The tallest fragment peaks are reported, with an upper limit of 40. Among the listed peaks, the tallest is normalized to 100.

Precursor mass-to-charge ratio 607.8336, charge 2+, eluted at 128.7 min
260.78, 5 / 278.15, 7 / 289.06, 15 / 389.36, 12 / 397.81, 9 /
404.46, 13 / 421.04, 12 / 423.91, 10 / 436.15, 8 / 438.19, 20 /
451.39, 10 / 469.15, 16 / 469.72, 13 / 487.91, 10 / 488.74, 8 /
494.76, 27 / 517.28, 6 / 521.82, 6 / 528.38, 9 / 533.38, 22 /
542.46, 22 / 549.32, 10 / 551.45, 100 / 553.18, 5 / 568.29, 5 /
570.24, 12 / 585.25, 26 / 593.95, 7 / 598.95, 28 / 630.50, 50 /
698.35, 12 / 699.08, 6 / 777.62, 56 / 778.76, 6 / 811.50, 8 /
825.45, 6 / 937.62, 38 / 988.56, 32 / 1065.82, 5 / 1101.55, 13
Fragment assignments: y_2 (278.15) | b_1 (404.46) | y_3 (438.19) | b_2 (517.28) | y_4-NH3 (568.29) | y_4 (585.25) | precursor-H2O 2+ (598.95) | b_3 (630.50) | y_5 (698.35) | b_4 (777.62) | b_4 iso1 (778.76) | y_6 (811.50) | b_5 (937.62) | b_6 (1065.82)
Assignment: [TMTpro]-VLLFC[Carbamidomethyl]QM
Confidence: confident
Calculated monoisotopic mass: 1213.6524 Da | Precursor mass error: +0.2 ppm | Backbone bonds with an ion: 6 of 6 | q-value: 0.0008 | Precursor neutral mass: 1213.653 Da | Residues whose order the peaks leave open: none

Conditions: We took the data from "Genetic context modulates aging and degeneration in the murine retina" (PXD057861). The sample originates from Mus musculus. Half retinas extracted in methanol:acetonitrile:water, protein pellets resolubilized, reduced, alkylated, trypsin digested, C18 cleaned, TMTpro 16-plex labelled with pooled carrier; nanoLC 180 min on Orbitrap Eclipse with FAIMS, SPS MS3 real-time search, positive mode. Sample details: material: retina; mixed conditions: nine mouse strains at 4, 12 and 18 months, both sexes, plus pooled carrier channel. The proteins underwent trypsin digestion. Note that the data were acquired on Orbitrap Eclipse with CID fragmentation. Fragment tolerance: 0.5 m/z.